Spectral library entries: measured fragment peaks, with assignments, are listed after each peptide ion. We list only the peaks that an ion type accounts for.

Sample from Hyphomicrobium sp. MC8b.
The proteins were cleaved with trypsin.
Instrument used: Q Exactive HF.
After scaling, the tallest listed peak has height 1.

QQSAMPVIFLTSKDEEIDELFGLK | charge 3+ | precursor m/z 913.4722
```text
197.128: 0.949 [int. PV]
233.165: 0.298 [int. IF-28]
239.114: 0.344 [b(2)-18]
240.097: 0.578 [b(2)-17]
257.124: 0.205 [b(2)]
261.159: 0.323 [int. IF]
310.212: 0.706 [int. PVI]
317.217: 0.457 [y(3)]
327.129: 0.801 [b(3)-17]
397.184: 0.271 [b(4)-18]
398.166: 1.000 [b(4)-17]
457.282: 0.466 [int. PVIF]
464.287: 0.529 [y(4)]
528.223: 0.439 [b(5)-18]
570.363: 0.192 [int. PVIFL]
577.371: 0.293 [y(5)]
706.417: 0.398 [y(6)]
724.343: 0.522 [b(7)-18]
821.437: 0.367 [y(7)]
837.432: 0.526 [b(8)-18]
934.522: 0.207 [y(8)]
984.495: 0.278 [b(9)-18]
1063.563: 0.256 [y(9)]
1097.086: 0.296 [y(19)^2]
1097.587: 0.501 [b(10)-18]
1192.607: 0.301 [y(10)]
1307.635: 0.775 [y(11)]
1435.726: 0.266 [y(12)]
1522.767: 0.491 [y(13)]
1623.816: 0.612 [y(14)]
1736.913: 0.274 [y(15)]
1883.976: 0.238 [y(16)]
```
Confidence: 99%

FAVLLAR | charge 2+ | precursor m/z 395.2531
```text
72.081: 0.195 [immonium V]
86.097: 0.304 [immonium L/I]
112.087: 0.016 [immonium R-17]
120.081: 1.000 [immonium F]
143.118: 0.045 [int. AV-28]
157.134: 0.025 [int. LA-28]
158.092: 0.027 [y(1)-17]
171.112: 0.015 [int. AV]
175.119: 0.243 [y(1)]
185.128: 0.046 [int. LA]
185.165: 0.061 [int. VL-28]
191.118: 0.337 [a(2)]
199.180: 0.043 [int. LL-28]
213.159: 0.069 [int. VL]
219.113: 0.262 [b(2)]
227.174: 0.047 [int. LL]
229.130: 0.077 [y(2)-17]
246.156: 0.026 [y(2)]
284.195: 0.018 [int. AVL]
342.213: 0.049 [y(3)-17]
359.241: 0.134 [y(3)]
397.282: 0.017 [int. AVLL]
455.297: 0.019 [y(4)-17]
472.325: 0.287 [y(4)]
571.392: 0.250 [y(5)]
642.431: 0.090 [y(6)]
```
Confidence: 99%